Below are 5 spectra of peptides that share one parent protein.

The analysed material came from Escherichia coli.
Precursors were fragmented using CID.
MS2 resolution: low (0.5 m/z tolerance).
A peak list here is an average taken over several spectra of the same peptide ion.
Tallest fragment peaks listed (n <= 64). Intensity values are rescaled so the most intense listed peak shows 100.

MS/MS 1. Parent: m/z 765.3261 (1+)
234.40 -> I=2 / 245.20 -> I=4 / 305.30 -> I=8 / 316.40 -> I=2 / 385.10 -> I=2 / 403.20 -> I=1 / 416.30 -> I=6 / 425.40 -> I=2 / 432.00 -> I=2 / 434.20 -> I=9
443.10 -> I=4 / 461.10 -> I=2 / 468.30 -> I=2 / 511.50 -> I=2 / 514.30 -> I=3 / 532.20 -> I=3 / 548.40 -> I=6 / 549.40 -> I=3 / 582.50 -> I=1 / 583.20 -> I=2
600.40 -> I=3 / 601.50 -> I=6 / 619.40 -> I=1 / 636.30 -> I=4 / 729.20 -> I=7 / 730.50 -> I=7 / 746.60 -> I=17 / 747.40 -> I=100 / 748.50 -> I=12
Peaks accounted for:
434.20	y4
636.30	y6 +SD
747.40	precursor-18
Suggested sequence: ESDEASK, probability 99%

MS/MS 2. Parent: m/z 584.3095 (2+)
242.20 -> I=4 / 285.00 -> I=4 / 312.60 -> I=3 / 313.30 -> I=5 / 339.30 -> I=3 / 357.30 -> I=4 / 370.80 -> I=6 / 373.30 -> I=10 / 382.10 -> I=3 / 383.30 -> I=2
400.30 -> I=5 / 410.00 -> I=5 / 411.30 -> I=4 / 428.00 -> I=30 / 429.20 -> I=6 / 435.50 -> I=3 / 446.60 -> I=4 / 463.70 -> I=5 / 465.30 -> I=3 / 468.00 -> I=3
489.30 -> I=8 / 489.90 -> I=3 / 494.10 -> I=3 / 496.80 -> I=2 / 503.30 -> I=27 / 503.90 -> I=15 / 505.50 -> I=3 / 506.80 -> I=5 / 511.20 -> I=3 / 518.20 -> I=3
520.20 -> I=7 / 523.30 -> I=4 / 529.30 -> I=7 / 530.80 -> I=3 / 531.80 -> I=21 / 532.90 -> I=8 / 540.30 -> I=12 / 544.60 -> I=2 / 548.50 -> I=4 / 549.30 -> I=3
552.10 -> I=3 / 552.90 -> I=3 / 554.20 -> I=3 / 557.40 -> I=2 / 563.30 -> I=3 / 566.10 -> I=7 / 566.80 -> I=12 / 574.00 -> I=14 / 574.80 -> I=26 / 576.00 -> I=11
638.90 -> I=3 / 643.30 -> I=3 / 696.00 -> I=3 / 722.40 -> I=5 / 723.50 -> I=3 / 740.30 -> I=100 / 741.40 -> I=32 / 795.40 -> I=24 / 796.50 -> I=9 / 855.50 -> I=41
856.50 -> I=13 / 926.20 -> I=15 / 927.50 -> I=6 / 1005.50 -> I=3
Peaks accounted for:
373.30	y4
529.30	y5 +R
643.30	y6 +N
740.30	y7 +P
855.50	y8 +D
926.20	y9 +A
242.20	b3 +AGL
795.40	b8
1005.50	b10 +PI
503.30	b10(2+)
531.80	b11(2+) +G
722.40	y7-18
400.30	a5
428.00	b5 or y8(2+)
741.40	y7 13C
796.50	b8 13C
856.50	y8 13C
Suggested sequence: AGLADPNRPIGS, probability 99%

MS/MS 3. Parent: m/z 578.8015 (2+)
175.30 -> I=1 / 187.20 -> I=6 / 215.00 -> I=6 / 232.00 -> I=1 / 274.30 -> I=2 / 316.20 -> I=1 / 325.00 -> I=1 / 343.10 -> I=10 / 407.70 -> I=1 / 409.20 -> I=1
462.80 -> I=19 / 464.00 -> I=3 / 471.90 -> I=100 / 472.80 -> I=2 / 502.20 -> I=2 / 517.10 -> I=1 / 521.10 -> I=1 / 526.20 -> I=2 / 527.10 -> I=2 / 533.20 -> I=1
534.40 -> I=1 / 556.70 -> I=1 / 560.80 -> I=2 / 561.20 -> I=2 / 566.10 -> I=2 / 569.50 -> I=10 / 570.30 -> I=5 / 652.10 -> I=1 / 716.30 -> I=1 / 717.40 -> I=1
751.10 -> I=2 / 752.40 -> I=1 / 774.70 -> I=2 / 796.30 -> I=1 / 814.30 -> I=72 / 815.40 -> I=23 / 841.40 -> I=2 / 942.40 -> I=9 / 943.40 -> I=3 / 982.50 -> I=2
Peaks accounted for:
814.30	y7
942.40	y8 +Q
471.90	y8(2+)
215.00	b2 +DV
343.10	b3 +Q
982.50	b9
462.80	y8-18(2+)
187.20	a2
569.50	precursor-18(2+)
815.40	y7 13C
943.40	y8 13C
Suggested sequence: DVQPSQDLVR, probability 99%

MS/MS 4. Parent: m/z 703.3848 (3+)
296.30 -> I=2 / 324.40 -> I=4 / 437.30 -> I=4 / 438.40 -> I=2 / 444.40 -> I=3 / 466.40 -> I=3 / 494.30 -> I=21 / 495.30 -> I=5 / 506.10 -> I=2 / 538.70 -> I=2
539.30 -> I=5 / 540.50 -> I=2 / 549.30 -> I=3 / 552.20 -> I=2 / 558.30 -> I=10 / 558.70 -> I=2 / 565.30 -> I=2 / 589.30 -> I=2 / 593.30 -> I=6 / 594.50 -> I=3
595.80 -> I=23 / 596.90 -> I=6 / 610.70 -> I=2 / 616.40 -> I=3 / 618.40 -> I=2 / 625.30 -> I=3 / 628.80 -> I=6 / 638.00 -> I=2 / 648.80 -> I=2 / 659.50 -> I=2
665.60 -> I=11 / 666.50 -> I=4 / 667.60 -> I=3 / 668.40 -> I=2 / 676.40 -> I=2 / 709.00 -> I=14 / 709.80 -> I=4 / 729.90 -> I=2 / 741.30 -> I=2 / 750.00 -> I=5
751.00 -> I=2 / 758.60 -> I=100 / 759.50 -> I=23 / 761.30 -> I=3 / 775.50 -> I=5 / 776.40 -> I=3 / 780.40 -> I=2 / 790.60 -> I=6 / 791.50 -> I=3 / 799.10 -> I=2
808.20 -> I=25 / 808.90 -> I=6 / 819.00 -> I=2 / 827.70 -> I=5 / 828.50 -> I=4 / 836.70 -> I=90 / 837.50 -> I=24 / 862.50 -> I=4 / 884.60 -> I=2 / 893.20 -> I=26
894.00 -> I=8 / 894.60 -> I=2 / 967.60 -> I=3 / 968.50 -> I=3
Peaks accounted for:
549.30	y4
775.50	y6 +PE
665.60	y10(2+)
709.00	y11(2+) +S
758.60	y12(2+) +V
808.20	y13(2+) +V
836.70	y14(2+) +G
558.30	y14(3+)
893.20	y15(2+) +L
595.80	y15(3+)
437.30	b4
494.30	b5 +G
593.30	b6 +V
589.30	b11(2+)
967.60	b17(2+)
438.40	b4 13C
495.30	b5 13C
776.40	y6 13C
Suggested sequence: E[Glu->pyro-Glu]LVLGVVSHNFRPEFINR, probability 99%

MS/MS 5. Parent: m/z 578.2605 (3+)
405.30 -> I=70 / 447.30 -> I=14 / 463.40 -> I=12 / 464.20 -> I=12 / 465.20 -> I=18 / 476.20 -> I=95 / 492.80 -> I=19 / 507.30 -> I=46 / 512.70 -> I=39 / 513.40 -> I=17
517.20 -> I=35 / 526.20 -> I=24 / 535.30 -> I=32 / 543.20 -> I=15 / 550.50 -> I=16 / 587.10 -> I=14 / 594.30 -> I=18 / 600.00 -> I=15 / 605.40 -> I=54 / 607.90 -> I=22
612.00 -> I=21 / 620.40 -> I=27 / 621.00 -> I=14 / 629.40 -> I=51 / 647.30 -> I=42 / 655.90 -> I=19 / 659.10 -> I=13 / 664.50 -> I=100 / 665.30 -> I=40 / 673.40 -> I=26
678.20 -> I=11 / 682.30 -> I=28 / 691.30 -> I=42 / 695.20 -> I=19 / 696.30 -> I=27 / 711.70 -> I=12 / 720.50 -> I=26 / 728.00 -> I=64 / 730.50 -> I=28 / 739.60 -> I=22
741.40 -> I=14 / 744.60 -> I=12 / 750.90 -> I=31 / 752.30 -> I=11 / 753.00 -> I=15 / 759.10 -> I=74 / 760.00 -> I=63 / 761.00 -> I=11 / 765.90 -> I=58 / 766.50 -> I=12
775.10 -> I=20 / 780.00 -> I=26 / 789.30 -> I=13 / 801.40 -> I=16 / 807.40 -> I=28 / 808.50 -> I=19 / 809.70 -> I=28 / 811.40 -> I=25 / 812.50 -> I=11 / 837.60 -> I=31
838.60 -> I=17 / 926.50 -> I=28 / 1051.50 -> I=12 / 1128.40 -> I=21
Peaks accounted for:
405.30	y3 +MVR
476.20	y4 +A
605.40	y5 +E
720.50	y6 +D
807.40	y7 +S
535.30	y9(2+) +FD
682.30	y11(2+) +FM[Oxidation]
739.60	y12(2+) +N
775.10	y13(2+) +A
517.20	b5
811.40	b7 +M[Oxidation]F
926.50	b8 +D
507.30	b9(2+) +S
629.40	b11(2+) +DE
780.00	b14(2+) +AMV
647.30	b6-17
664.50	b6 or b12(2+)
730.50	b13(2+) or y12-18(2+)
812.50	b7 13C
Suggested sequence: ALANFM[Oxidation]FDSDEAMVR, probability 99%

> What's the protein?
Chaperone protein ClpB (clpB, P63284).

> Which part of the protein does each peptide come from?
DVQPSQDLVR (80-89), ESDEASK (432-438), AGLADPNRPIGS (589-600), ALANFMFDSDEAMVR (617-631), ELVLGVVSHNFRPEFINR (739-756).

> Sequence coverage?
In residues: 62 of 857, or 7%.